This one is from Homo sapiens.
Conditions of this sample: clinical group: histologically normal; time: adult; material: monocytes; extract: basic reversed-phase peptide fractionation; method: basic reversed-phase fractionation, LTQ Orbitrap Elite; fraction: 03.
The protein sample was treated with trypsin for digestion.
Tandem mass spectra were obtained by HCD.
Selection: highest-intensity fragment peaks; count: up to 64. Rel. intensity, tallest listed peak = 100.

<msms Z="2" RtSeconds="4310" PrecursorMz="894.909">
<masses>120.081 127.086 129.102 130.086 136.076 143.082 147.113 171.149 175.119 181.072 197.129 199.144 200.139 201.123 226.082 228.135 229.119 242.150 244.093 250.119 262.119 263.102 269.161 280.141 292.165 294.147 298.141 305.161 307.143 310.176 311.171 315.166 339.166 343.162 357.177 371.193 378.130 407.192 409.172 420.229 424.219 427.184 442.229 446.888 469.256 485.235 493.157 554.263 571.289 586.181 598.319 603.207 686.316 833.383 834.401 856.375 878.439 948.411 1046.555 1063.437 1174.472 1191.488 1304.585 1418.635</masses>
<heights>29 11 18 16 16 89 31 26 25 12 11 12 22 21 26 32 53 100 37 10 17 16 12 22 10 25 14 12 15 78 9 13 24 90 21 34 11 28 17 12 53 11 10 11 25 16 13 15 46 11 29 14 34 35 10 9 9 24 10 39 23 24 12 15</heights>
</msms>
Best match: [+43.0058]-VVENLQDDFDFNYK
Estimated confidence: firm
Mods: carbamylation on the N-terminus
Formula: C80H113N19O28
Theoretical neutral mass: 1787.8002 Da
Explained intensity: 76%
Backbone bonds with an ion: 13 of 13
From protein: Signal transducer and activator of transcription 3 (STAT3, P40763)
Neutral mass: 1787.803 Da
Residues the ladder does not order: none
Ions assigned: 120.081 is imm F; 129.102 is y1-H2O; 130.086 is y1-NH3; 136.076 is imm Y; 143.082 is b1; 147.113 is y1; 200.139 is NL-CO internal; 201.123 is VE-CO internal; 226.082 is EN-H2O internal; 228.135 is NL internal; 229.119 is VE internal; 242.150 is b2; 244.093 is EN internal; 262.119 is FN internal; 263.102 is DF internal; 292.165 is y2-H2O; 310.176 is y2; 339.166 is ENL-H2O internal; 343.162 is VEN internal; 357.177 is ENL internal; 371.193 is b3; 378.130 is DDF internal; 407.192 is y3-NH3; 424.219 is y3; 485.235 is b4; 493.157 is DDFD internal; 554.263 is y4-NH3; 571.289 is y4; 598.319 is b5; 686.316 is y5; 833.383 is y6; 948.411 is y7; 1063.437 is y8; 1174.472 is y9-NH3; 1191.488 is y9; 1304.585 is y10; 1418.635 is y11